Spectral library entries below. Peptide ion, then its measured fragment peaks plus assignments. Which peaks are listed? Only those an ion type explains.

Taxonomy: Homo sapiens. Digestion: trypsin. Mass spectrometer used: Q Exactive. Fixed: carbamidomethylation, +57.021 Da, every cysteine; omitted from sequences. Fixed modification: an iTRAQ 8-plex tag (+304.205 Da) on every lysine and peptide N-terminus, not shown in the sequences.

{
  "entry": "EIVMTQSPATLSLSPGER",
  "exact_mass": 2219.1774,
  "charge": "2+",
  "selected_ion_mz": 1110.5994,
  "mz_values": [1786.946, 1673.849, 1574.787, 1443.748, 1342.670, 1214.640, 1127.615, 1093.573, 1006.543, 777.447, 646.407, 618.405, 547.337, 545.266, 519.344, 458.236, 441.208, 434.253, 406.257, 175.119, 158.092],
  "intensity_values": [929, 1111, 839, 751, 468, 645, 836, 366, 372, 760, 2195, 452, 4988, 843, 1166, 1481, 1034, 10000, 891, 2350, 405],
  "ann": ["y17", "y16", "y15", "y14", "y13", "y12", "y11", "b7", "b6", "b4", "b3", "a3", "b2", "y5", "a2", "y4", "y4-17", "b1", "a1", "y1", "y1-17"]
}
Match confidence: high

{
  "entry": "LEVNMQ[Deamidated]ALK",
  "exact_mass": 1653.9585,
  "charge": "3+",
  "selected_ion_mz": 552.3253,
  "mz_values": [1020.531, 891.485, 764.475, 760.448, 646.405, 635.438, 564.400, 547.336, 451.315, 418.293, 390.299, 305.209, 104.053, 102.055],
  "intensity_values": [600, 809, 507, 4587, 2527, 1578, 2161, 4993, 10000, 5312, 645, 2520, 2366, 1245],
  "ann": ["b6", "b5", "y4", "b4", "b3", "y3", "y2", "b2", "y1", "b1", "a1", "whole tag", "imm M", "imm E"]
}
Match confidence: high

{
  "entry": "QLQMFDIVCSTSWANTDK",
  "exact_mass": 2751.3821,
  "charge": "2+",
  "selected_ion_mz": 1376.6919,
  "mz_values": [1279.688, 1180.635, 1067.547, 952.519, 852.472, 805.454, 781.428, 674.412, 667.391, 566.346, 546.353, 451.315, 433.269, 405.272, 305.209, 159.092],
  "intensity_values": [1557, 1950, 3460, 528, 600, 2082, 1078, 4507, 511, 1185, 3747, 6836, 10000, 1630, 5518, 1108],
  "ann": ["b8", "b7", "b6", "b5", "y5", "b4", "y4", "b3", "y3", "y2", "b2", "y1", "b1", "a1", "whole tag", "imm W"]
}
Match confidence: high

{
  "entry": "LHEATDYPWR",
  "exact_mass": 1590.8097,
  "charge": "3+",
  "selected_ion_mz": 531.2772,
  "mz_values": [1037.474, 908.423, 837.391, 736.338, 621.315, 604.286, 555.356, 527.358, 486.257, 458.251, 441.224, 418.293, 390.299, 378.219, 344.170, 342.701, 284.140, 278.180, 267.110, 256.144, 249.098, 175.119, 159.092, 158.093, 136.076, 112.087, 110.072, 102.055],
  "intensity_values": [375, 768, 257, 427, 2847, 281, 413, 243, 290, 787, 841, 5083, 677, 308, 330, 1084, 471, 1730, 229, 316, 269, 1890, 482, 379, 1212, 290, 10000, 715],
  "ann": ["y8", "y7", "y6", "y5", "y4", "y4-17", "b2", "a2", "b6^2", "y3", "y3-17", "b1", "a1", "b4^2", "y2-17", "b3^2", "PW internal", "b2^2", "HE internal", "PW-28 internal", "HE-18 internal", "y1", "imm W", "y1-17", "imm Y", "imm R-17", "imm H", "imm E"]
}
Match confidence: high